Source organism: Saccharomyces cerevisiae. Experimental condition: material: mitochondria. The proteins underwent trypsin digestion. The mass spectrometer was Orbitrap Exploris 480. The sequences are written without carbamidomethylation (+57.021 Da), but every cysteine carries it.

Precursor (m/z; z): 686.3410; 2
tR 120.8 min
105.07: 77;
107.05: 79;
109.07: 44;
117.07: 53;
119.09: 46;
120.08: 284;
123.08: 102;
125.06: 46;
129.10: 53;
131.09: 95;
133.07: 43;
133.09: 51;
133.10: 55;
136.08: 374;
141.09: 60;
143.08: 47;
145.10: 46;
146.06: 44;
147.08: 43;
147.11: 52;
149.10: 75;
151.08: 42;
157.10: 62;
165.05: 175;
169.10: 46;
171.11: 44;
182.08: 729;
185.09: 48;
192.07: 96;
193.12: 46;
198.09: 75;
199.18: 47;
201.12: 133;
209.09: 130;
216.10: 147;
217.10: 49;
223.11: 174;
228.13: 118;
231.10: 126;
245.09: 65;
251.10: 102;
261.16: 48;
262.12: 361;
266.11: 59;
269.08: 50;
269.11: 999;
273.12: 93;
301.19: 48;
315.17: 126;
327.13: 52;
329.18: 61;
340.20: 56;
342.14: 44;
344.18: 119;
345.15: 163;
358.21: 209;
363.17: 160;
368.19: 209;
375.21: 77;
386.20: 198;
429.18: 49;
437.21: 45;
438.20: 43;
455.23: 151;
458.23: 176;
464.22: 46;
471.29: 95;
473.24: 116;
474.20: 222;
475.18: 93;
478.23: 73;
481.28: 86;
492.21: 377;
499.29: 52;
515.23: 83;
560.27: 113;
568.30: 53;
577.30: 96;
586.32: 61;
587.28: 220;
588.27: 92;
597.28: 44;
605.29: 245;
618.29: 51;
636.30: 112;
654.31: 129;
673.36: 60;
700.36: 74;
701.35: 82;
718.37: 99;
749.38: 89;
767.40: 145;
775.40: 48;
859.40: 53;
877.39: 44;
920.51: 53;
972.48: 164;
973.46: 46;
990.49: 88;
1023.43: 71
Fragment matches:
mz,ion
120.08,imm. F
136.08,imm. Y
171.11,internal-IG
182.08,y1
198.09,internal-NT-H2O
201.12,internal-LS
216.10,internal-NT
228.13,internal-GGL
231.10,internal-TE
245.09,b2-NH3
251.10,y2-H2O
262.12,b2
269.11,y2
273.12,internal-GTGG
315.17,internal-GGLS
329.18,internal-IGTG
344.18,internal-TEI
363.17,b3
458.23,internal-NTEI
474.20,b4-H2O
475.18,b4-NH3
478.23,y5-H2O
492.21,b4
577.30,a5
587.28,b5-H2O
588.27,b5-NH3
605.29,b5
636.30,y7-H2O
654.31,y7
700.36,b6-H2O
701.35,b6-NH3
718.37,b6
749.38,y8-H2O
767.40,y8
775.40,b7
972.48,b10-H2O
973.46,b10-NH3
990.49,b10
Proposed sequence: FNTEIIGTGGLSY [99%]
Formula: C62H94N14O21 | Error: -3.2 ppm | Backbone bonds with an ion: 9 of 12 | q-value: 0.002 | Protein's organism: Saccharomyces cerevisiae | Measured neutral mass: 1370.667 Da | Peptide ends: one end was not made by the enzyme